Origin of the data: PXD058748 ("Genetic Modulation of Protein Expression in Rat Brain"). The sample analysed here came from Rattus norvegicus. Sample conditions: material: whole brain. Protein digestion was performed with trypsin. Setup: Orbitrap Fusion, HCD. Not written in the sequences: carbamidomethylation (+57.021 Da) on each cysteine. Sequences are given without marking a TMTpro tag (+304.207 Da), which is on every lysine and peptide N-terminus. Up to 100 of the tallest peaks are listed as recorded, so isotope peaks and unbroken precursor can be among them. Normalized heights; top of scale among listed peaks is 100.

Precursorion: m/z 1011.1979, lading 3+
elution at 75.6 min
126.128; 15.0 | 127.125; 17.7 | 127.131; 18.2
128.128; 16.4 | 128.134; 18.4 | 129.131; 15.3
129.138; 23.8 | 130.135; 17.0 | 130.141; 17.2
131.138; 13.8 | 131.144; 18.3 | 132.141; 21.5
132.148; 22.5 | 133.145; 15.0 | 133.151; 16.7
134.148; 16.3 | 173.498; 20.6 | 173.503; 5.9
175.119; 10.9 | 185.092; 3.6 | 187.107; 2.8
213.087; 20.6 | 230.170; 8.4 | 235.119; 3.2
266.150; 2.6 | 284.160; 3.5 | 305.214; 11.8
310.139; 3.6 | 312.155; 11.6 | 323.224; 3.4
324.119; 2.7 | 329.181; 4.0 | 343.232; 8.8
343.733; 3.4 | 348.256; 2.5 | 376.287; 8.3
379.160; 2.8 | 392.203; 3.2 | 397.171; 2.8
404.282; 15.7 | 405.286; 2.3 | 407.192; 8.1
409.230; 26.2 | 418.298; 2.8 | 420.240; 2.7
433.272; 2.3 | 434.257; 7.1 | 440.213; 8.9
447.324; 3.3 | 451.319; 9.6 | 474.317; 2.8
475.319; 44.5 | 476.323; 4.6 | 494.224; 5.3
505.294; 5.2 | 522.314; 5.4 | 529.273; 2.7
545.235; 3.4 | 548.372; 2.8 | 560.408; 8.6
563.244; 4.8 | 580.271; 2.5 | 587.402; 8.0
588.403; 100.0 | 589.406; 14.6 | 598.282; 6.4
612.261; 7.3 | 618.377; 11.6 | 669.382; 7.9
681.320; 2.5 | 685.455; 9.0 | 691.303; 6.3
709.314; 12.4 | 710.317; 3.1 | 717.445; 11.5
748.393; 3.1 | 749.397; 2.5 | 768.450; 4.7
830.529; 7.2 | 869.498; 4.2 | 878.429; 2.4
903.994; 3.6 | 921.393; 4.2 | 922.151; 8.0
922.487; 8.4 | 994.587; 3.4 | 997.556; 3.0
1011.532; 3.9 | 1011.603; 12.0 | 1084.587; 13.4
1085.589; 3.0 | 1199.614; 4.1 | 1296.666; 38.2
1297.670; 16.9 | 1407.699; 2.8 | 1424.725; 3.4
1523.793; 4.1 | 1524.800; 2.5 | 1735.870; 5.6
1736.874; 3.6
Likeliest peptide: VALPPPDSSQPDVQPDSQTVFLPHR (very strong, 99%)
Precursor error: -0.6 ppm; Residues whose order the peaks leave open: P5-D7, S8-Q10, P11-D12, P23-H24
Matched peaks: 126.128 (tag reporter); 127.125 (tag reporter); 127.131 (tag reporter); 128.128 (tag reporter); 128.134 (tag reporter); 129.131 (tag reporter); 129.138 (tag reporter); 130.135 (tag reporter); 130.141 (tag reporter); 131.138 (tag reporter); 131.144 (tag reporter); 132.141 (tag reporter); 132.148 (tag reporter); 133.145 (tag reporter); 133.151 (tag reporter); 134.148 (tag reporter); 175.119 (y1); 185.092 (internal PD-CO); 213.087 (internal PD); 235.119 (internal PH); 305.214 (cleaved tag); 310.139 (internal PPD); 312.155 (internal PDV); 329.181 (internal QTV); 376.287 (a1); 392.203 (y3-NH3); 397.171 (internal PPDS); 404.282 (b1); 405.286 (b1 M+1); 407.192 (internal PPPD); 409.230 (y3); 440.213 (internal QPDV); 447.324 (a2); 475.319 (b2); 476.323 (b2 M+1); 494.224 (internal PPPDS); 522.314 (y4); 560.408 (a3); 588.403 (b3); 589.406 (b3 M+1); 612.261 (internal PPDSSQ); 669.382 (y5); 685.455 (b4); 768.450 (y6); 869.498 (y7); 994.587 (b7); 997.556 (y8); 1084.587 (y9); 1085.589 (y9 M+1); 1199.614 (y10); 1296.666 (y11); 1297.670 (y11 M+1); 1407.699 (y12-NH3); 1424.725 (y12); 1523.793 (y13); 1524.800 (y13 M+1); 1735.870 (y15); 1736.874 (y15 M+1)